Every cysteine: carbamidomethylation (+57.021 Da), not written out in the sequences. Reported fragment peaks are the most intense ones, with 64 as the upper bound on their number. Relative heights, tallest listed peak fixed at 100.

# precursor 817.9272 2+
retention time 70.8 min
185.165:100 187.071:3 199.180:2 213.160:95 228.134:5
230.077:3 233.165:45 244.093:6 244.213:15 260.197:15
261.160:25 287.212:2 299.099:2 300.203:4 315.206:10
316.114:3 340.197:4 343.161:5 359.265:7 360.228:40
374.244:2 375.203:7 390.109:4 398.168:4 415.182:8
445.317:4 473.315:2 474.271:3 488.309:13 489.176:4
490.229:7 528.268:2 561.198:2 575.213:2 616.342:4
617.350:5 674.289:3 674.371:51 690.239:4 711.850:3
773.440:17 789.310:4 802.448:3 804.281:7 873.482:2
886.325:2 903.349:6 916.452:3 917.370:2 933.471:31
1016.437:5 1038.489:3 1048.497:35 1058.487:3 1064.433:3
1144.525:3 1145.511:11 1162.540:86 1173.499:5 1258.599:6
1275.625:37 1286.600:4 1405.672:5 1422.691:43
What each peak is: 260.197: y2 | 359.265: y3 | 488.309: y4 | 617.350: y5 | 674.371: y6 | 773.440: y7 | 933.471: y8 | 1048.497: y9 | 1162.540: y10 | 1275.625: y11 | 1422.691: y12 | 711.850: y12(2+) | 213.160: b2 | 360.228: b3 | 473.315: b4 | 916.452: y8-17 | 1144.525: y10-18 | 1145.511: y10-17 | 1405.672: y12-17 | 185.165: a2 | 445.317: a4 | 187.071: internal-GE | 228.134: internal-LN | 230.077: internal-ND | 233.165: internal-IF-28 | 261.160: internal-IF | 316.114: internal-GEE | 343.161: internal-LND | 374.244: internal-IFL | 375.203: internal-FLN | 390.109: internal-NDC | 415.182: internal-VGEE | 489.176: internal-NDCV | 490.229: internal-FLND
Putative IDs:
1. VIFLNDCVGEEVIK - 0.99
Mods: only the fixed ones
Molecular formula: C73H119N17O23S
Monoisotopic mass: 1633.8385 Da
Bond coverage: 11 of 13
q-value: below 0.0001
Protein's organism: Entamoeba histolytica
Order taken from the database: V1-I2, I13-K14

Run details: In terms of species, the sample is from Entamoeba histolytica HM-1:IMSS. Recorded for this sample: strain: HM-1:IMSS; material: trophozoites; genotype: HA-EhRacM overexpression; treatment: DSP crosslinking; medium: BIS medium; extract: anti-HA co-immunoprecipitation eluate. The protein sample was treated with trypsin for digestion. Instrument of acquisition: Orbitrap Fusion Lumos.